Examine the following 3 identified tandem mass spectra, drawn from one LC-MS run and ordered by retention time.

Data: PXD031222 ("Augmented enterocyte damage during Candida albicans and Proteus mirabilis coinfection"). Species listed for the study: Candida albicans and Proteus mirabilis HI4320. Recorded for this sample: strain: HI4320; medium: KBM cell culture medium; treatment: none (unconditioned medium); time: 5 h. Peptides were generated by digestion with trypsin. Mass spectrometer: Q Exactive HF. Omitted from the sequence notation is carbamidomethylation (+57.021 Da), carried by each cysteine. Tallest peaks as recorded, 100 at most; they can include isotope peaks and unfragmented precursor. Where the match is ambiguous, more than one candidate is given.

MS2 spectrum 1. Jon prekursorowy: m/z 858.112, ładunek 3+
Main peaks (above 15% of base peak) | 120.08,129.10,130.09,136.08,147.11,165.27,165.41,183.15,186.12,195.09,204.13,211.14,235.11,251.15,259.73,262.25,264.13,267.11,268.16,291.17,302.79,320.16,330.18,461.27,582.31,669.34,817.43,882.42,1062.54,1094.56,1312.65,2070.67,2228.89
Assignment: FSIIHGPFSNIEHYINELGLSGK (confidence 0.90)
Chemical formula: C119H178N30O34 | Intensity explained: 59% | Organism: Proteus mirabilis | Neutral mass: 2571.314 Da
Peak identities:
ion	m/z
imm(F)	120.08
y1-H2O	129.10
y1-NH3	130.09
imm(Y)	136.08
y1	147.11
y2-H2O	186.12
int(HG)	195.09
y2	204.13
b2	235.11
int(IH)	251.15
int(EH)	267.11
y3	291.17
b3-H2O	330.18
b4	461.27
y8	817.43

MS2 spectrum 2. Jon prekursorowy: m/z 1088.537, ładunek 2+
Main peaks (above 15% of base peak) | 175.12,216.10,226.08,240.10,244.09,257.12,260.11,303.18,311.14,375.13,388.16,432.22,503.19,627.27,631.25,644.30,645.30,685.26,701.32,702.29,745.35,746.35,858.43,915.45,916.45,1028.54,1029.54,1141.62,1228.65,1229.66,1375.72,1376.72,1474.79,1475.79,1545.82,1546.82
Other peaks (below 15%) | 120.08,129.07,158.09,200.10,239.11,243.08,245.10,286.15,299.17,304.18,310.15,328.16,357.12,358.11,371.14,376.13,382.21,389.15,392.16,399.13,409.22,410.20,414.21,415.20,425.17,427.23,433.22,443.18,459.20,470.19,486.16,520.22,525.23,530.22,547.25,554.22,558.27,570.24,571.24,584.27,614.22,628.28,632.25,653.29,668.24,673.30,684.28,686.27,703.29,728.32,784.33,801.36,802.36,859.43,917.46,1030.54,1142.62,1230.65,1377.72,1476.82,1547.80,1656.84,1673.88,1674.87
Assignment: NEMQQAVFSILGITPDEQR (confidence 0.99)
Chemical formula: C93H150N26O32S | Intensity explained: 87% | Organism: Proteus mirabilis | Neutral mass: 2175.059 Da
Peak identities:
ion	m/z
imm(F)	120.08
y1-NH3	158.09
y1	175.12
int(QA)	200.10
a2	216.10
b2-H2O	226.08
b2	244.09
b2 13C	245.10
int(QQ)	257.12
int(MQ)	260.11
y2-NH3	286.15
int(QAV)	299.17
y2	303.18
y2 13C	304.18
int(QQA)	328.16
b3-H2O	357.12
b3-NH3	358.11
int(EMQ-H2O)	371.14
b3	375.13
b3 13C	376.13
int(MQQ)	388.16
int(EMQ)	389.15
y3-H2O	414.21
y3-NH3	415.20
int(QQAV)	427.23
y3	432.22
y3 13C	433.22
int(MQQA)	459.20
int(PDEQ)	470.19
b4-NH3	486.16
b4	503.19
y4-NH3	530.22
y4	547.25
b5-NH3	614.22
y5-NH3	627.27
y5-NH3 13C	628.28
b5	631.25
y5	644.30
y5 13C	645.30
b6-H2O	684.28
b6-NH3	685.26
b6-NH3 13C	686.27
b6	702.29
b6 13C	703.29
y6-NH3	728.32
y6	745.35
y6 13C	746.35
b7-NH3	784.33
b7	801.36
b7 13C	802.36
y7	858.43
y7 13C	859.43
y8	915.45
y8 13C	916.45
y8 13C2	917.46
y9	1028.54
y9 13C	1029.54
y9 13C2	1030.54
y10	1141.62
y10 13C	1142.62
y11	1228.65
y11 13C	1229.66
y11 13C2	1230.65
y12	1375.72
y12 13C	1376.72
y12 13C2	1377.72
y13	1474.79
y13 13C	1475.79
y14	1545.82
y14 13C	1546.82
y15	1673.88
y15 13C	1674.87

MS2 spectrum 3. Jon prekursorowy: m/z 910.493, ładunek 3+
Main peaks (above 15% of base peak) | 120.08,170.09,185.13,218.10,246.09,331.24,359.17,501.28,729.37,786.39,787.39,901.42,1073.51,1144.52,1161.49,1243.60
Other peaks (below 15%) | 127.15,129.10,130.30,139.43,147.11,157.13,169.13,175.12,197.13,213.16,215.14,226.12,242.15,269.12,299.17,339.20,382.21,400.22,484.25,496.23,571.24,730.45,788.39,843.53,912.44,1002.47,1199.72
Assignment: NPFHPFATFDTAALSGLVLGQTILAK (confidence 0.90)
Chemical formula: C128H197N31O35 | Intensity explained: 20% | Organism: Proteus mirabilis | Neutral mass: 2728.457 Da
Peak identities:
ion	m/z
imm(F)	120.08
y1-H2O	129.10
y1	147.11
y3	331.24
b3	359.17
b4	496.23
y7	730.45
y8	843.53
b8	912.44
y12	1199.72
Probably co-isolated: NMITGAAQMDGAILVVAATDGPMPQTR, charge 3, m/z 910.45; its peaks: y1 175.12, b2 246.09, y4 501.28, y6 729.37, y7 786.39, y8 901.42, y9 1002.47, y10 1073.51